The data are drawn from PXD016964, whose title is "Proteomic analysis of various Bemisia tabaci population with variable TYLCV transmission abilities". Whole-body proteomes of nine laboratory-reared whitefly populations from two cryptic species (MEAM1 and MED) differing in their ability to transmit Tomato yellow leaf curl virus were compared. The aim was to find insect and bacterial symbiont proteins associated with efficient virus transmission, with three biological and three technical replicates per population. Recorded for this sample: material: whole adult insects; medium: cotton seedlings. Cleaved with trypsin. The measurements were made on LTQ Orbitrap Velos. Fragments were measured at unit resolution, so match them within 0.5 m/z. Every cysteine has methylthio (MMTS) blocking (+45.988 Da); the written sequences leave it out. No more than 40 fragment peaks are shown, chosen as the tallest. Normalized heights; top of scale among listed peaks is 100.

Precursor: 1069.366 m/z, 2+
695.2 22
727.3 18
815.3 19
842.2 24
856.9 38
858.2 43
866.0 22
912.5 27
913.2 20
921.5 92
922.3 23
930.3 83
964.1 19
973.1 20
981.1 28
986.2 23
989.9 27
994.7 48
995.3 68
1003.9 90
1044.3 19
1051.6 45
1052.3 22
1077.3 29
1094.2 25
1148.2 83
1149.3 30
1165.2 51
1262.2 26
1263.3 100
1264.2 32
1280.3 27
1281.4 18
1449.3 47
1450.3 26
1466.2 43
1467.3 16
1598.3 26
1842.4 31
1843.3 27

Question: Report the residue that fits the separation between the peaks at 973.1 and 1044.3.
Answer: The gap comes to 71.2. The residue that fits is alanine (A), residue mass 71.0.

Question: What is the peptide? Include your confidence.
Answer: QSSDCHQCLADWCDEFL
Confidence: confident, 99%

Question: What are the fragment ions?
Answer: {"b7-NH3": 815.3, "y6": 858.2, "b15 2+": 930.3, "b8-NH3": 964.1, "y7": 973.1, "b8": 981.1, "b16 2+": 1003.9, "y8": 1044.3, "b9-NH3": 1077.3, "b9": 1094.2, "b10-NH3": 1148.2, "b10-NH3 isotope": 1149.3, "b10": 1165.2, "b11-H2O": 1262.2, "b11-NH3": 1263.3, "b11-NH3 isotope": 1264.2, "b11": 1280.3, "b11 isotope": 1281.4, "b13-NH3": 1598.3}